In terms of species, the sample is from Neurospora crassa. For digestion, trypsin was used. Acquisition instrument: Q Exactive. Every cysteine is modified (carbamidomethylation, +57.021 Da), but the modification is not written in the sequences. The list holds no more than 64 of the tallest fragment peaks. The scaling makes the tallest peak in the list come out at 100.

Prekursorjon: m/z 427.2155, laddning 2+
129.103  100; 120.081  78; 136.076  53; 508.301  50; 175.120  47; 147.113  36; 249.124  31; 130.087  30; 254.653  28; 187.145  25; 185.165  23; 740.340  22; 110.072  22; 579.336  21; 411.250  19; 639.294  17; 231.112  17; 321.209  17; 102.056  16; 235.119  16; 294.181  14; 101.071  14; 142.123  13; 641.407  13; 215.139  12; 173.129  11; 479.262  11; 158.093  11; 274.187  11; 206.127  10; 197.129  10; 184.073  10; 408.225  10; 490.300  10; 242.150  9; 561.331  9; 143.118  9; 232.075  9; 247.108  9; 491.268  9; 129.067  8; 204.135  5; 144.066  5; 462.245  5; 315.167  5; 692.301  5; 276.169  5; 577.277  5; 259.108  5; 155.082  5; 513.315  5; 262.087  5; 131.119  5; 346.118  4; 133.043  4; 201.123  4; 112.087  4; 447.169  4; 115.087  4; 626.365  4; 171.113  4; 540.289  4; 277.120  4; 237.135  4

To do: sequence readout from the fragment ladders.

Given a precursor m/z of 427.2155 and a charge of 2+, the neutral mass equals 852.416 Da.

y fragments, read from the C-terminus, starting with one water and one proton (19.018):
y1 147.113: +128.095 = K
y2 294.181: +147.068 = F
y3 408.225: +114.044 = N
y4 479.262: +71.037 = A
y5 639.294: +160.032 = C(+57.02)
y6 740.340: +101.046 = T
Beyond the last y ion, up to the whole peptide (MH+): 113.08 = L/I

The matching peptide is ITCANFK; 852.416 Da is its calculated mass. Caveat: nothing in these steps tells L from I.

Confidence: 99%
Peaks accounted for: 120.081 -> F immonium, 129.103 -> y1-H2O, 130.087 -> y1-NH3, 133.043 -> C(cam) immonium, 147.113 -> y1, 187.145 -> a2, 197.129 -> b2-H2O, 215.139 -> b2, 276.169 -> y2-H2O, 294.181 -> y2, 346.118 -> internal CAN, 408.225 -> y3, 447.169 -> internal TCAN, 479.262 -> y4, 639.294 -> y5, 740.340 -> y6